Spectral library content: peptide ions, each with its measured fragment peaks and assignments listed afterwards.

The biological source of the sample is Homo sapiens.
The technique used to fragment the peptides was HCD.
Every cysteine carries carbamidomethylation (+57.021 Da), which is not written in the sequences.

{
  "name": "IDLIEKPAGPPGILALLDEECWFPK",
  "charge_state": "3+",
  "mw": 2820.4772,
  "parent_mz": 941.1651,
  "mz_array": [120.081, 129.102, 130.065, 130.087, 136.075, 147.113, 155.082, 157.133, 159.092, 183.113, 185.128, 199.180, 201.124, 215.138, 217.082, 226.119, 226.155, 227.176, 229.118, 240.134, 243.133, 244.166, 245.076, 258.145, 259.092, 298.213, 319.123, 337.224, 342.202, 347.117, 354.215, 358.160, 374.121, 391.235, 401.114, 409.280, 427.291, 455.286, 471.245, 477.245, 478.299, 534.150, 562.331, 577.312, 584.330, 590.329, 594.833, 605.341, 637.378, 651.377, 703.413, 718.422, 734.385, 737.341, 774.445, 819.468, 847.461, 937.532, 960.547, 995.429, 1110.453, 1188.666, 1223.529, 1301.742],
  "intensity_array": [2444, 7026, 645, 2118, 1827, 3906, 955, 1637, 1593, 1129, 1665, 2296, 2515, 1078, 597, 1055, 2408, 1221, 4678, 2084, 924, 10000, 1570, 555, 576, 613, 981, 652, 7568, 1281, 1135, 1159, 1299, 4004, 632, 559, 1104, 1593, 1475, 562, 1058, 1146, 1108, 1360, 562, 1686, 1614, 1099, 1321, 1328, 1520, 1191, 1973, 1466, 1073, 1096, 2125, 1201, 1700, 1301, 2341, 2106, 1683, 1135],
  "annotation": ["imm(F)", "y1-H2O", "", "y1-NH3", "", "y1", "int GP", "int LA-CO", "imm(W)", "", "int LA", "int LI-CO", "a2", "int IE-CO", "int DE-CO", "int PAG", "y2-H2O", "int LI", "b2", "int EK-H2O", "int IE", "y2", "int DE", "int EK", "int EE", "int ILA", "int CW-CO", "", "b3", "int CW", "int KPAG", "int LDE", "int DEE", "y3", "", "", "a4", "b4", "int DLIE", "int PAGPPG", "int PPGIL", "int DEEC", "", "y4", "b5", "", "b12^2+", "", "", "b13^2+", "", "", "", "y5", "", "", "", "b9", "", "y7", "y8", "b12", "y9", "b13"]
}
Probability: 99%

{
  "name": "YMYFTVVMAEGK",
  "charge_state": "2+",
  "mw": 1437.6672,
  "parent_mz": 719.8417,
  "mz_array": [101.071, 102.055, 104.053, 107.049, 107.967, 110.072, 111.117, 115.087, 119.049, 120.081, 129.102, 130.086, 136.076, 147.113, 164.071, 173.128, 174.091, 181.097, 201.123, 204.134, 219.113, 222.095, 226.118, 231.113, 244.165, 247.107, 249.123, 267.116, 269.112, 278.083, 279.134, 283.144, 295.111, 297.106, 300.192, 311.138, 315.165, 330.181, 333.177, 394.176, 404.213, 412.186, 413.152, 458.174, 484.258, 493.245, 502.267, 530.262, 535.253, 541.310, 556.794, 582.330, 586.568, 624.288, 631.326, 634.322, 733.389, 834.437, 963.490, 981.507, 1126.549, 1144.569, 1275.602, 1444.411],
  "intensity_array": [137, 123, 455, 138, 190, 742, 150, 134, 409, 1646, 1161, 358, 8447, 724, 124, 180, 423, 124, 403, 2035, 9546, 219, 126, 138, 134, 121, 129, 10000, 196, 137, 150, 1392, 5527, 127, 191, 750, 524, 517, 768, 354, 1398, 513, 347, 983, 201, 371, 175, 145, 1520, 136, 122, 141, 123, 212, 142, 1624, 1017, 2600, 159, 1748, 196, 2742, 341, 125],
  "annotation": ["", "imm(E)", "imm(M)", "", "", "", "", "", "", "imm(F)", "y1-H2O", "y1-NH3", "imm(Y)", "y1", "", "int TV-CO", "", "", "int TV", "y2", "", "", "", "int FT-H2O", "", "", "int FT", "a2", "", "", "", "int YF-CO", "b2", "", "int TVV", "int YF", "y3-H2O", "", "y3", "int YFT-H2O", "y4", "int YFT", "", "b3", "", "", "", "", "y5", "", "", "", "", "", "", "y6", "y7", "y8", "y9-H2O", "y9", "y10-H2O", "y10", "y11", ""]
}
Probability: 99%

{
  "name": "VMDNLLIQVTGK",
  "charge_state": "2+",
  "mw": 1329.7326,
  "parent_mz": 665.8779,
  "mz_array": [110.073, 110.098, 120.082, 129.103, 130.087, 136.077, 143.119, 147.114, 155.119, 169.099, 186.125, 187.145, 200.141, 201.088, 201.125, 203.123, 204.138, 211.146, 215.141, 227.177, 228.136, 230.079, 231.118, 242.152, 247.076, 305.184, 331.178, 341.221, 343.164, 346.145, 355.236, 361.120, 404.253, 411.226, 415.166, 439.222, 443.164, 446.209, 454.306, 456.248, 460.189, 474.204, 514.303, 515.287, 528.251, 532.313, 545.278, 556.242, 569.333, 573.275, 587.291, 645.398, 669.335, 686.363, 737.461, 758.483, 768.438, 830.420, 871.567, 965.578, 985.611, 1083.612, 1100.638, 1231.677],
  "intensity_array": [861, 732, 1442, 2554, 583, 1133, 500, 995, 8857, 781, 520, 1447, 722, 509, 536, 10000, 2207, 482, 934, 572, 1159, 1978, 3015, 1110, 912, 5405, 595, 1389, 2659, 1309, 1344, 2245, 3608, 504, 927, 783, 937, 995, 730, 1676, 949, 1627, 1263, 1962, 2236, 4602, 707, 956, 626, 1564, 651, 7710, 504, 629, 479, 9297, 842, 523, 1993, 548, 2336, 991, 7339, 867],
  "annotation": ["", "", "", "y1-H2O", "y1-NH3", "", "", "y1", "", "", "y2-H2O", "", "int NL-CO", "", "int VT", "a2", "y2", "", "", "int LL", "int NL", "int DN", "b2", "int IQ", "int MD", "y3", "", "int NLL", "int DNL", "b3", "int LIQ", "int MDN", "y4", "", "", "", "b4-NH3", "", "int NLLI", "int DNLL", "b4", "int MDNL", "y5-H2O", "y5-NH3", "", "y5", "a5", "b5-NH3", "", "b5", "", "y6", "b6-NH3", "b6", "", "y7", "", "", "y8", "", "y9", "y10-NH3", "y10", "y11"]
}
Probability: 99%

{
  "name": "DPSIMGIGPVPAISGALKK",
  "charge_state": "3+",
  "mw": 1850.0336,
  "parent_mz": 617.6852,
  "mz_array": [129.103, 130.087, 136.076, 141.102, 143.118, 147.113, 155.082, 159.092, 166.061, 169.097, 169.134, 171.113, 173.129, 175.119, 185.092, 185.166, 195.076, 197.129, 201.123, 213.087, 216.098, 219.149, 226.156, 234.124, 251.068, 251.150, 264.100, 272.173, 275.208, 276.167, 280.165, 282.109, 282.181, 300.119, 304.162, 329.183, 333.205, 357.190, 367.195, 395.193, 413.205, 442.782, 497.270, 516.354, 544.246, 561.304, 599.299, 601.272, 603.383, 605.291, 610.351, 690.899, 714.353, 716.467, 733.387, 738.455, 743.362, 753.360, 771.372, 787.508, 803.434, 884.560, 1005.486, 1137.700],
  "intensity_array": [3434, 549, 1695, 734, 699, 782, 686, 2197, 238, 1077, 890, 224, 307, 711, 613, 249, 242, 215, 261, 744, 553, 243, 590, 285, 1073, 856, 260, 1584, 470, 295, 306, 1901, 240, 828, 247, 311, 241, 215, 224, 526, 241, 1249, 907, 301, 253, 264, 10000, 2215, 1230, 304, 546, 836, 598, 1104, 269, 279, 247, 244, 1681, 911, 241, 4919, 287, 673],
  "annotation": ["y1-H2O", "y1-NH3", "", "", "", "y1", "", "", "", "", "", "", "", "", "a2", "", "b2-H2O", "", "", "b2", "int SGA", "", "", "", "", "", "", "", "y2", "", "", "b3-H2O", "int PAI", "b3", "", "int AISG", "", "", "", "b4-H2O", "b4", "y9^2+", "int PAISGA", "y5", "b5", "", "", "b6", "y6", "", "", "", "b7", "y7", "", "", "", "b8-H2O", "b8", "y8", "", "y9", "", "y12"]
}
Probability: 99%